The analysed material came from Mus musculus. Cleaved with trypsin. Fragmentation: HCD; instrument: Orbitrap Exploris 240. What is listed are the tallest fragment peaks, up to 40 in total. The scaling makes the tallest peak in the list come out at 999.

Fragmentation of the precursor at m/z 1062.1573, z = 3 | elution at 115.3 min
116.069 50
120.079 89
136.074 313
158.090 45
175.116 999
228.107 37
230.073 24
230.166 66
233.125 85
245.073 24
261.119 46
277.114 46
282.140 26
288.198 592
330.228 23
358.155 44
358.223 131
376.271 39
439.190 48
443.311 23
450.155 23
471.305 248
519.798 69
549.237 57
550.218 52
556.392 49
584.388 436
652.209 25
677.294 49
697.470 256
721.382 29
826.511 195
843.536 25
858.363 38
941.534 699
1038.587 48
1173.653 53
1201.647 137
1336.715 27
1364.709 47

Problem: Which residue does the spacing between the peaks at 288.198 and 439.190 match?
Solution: Observed difference: 150.992. Matching residue: cysteine (C) with trioxidation. Residue mass: 150.994.

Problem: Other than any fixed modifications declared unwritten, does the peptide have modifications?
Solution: Yes; a TMT 6/10/11-plex tag on the N-terminus and trioxidation on C22.

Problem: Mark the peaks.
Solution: 175.116 is y1; 941.534 is b6; 288.198 is y2; 584.388 is b3; 136.074 is immonium Y; 697.470 is b4; 471.305 is b2; 826.511 is b5; 1201.647 is b8; 358.223 is b1; 120.079 is immonium F; 233.125 is internal PY-CO; 230.166 is tag ion; 549.237 is y4-H2O; 1173.653 is a8; 550.218 is y4-NH3; 556.392 is a3; 439.190 is y3; 1038.587 is b7; 1364.709 is b9; 277.114 is internal FE; 261.119 is internal PY; 158.090 is y1-NH3; 358.155 is internal IED; 858.363 is y6; 1336.715 is a9; 245.073 is internal ED; 230.073 is internal ND; 450.155 is internal YGND; 330.228 is a1; 443.311 is a2

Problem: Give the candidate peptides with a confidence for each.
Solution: [TMT6plex]-QLIIEDPYYGNDSDFEVVYQQC[Trioxidation]LR (prob. 90%)

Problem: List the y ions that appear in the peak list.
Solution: y1, y2, y3 and y6.

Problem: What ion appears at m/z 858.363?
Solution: For m/z 858.363, the assignment is y6: the last 6 residues (YQQCLR), charge 1+.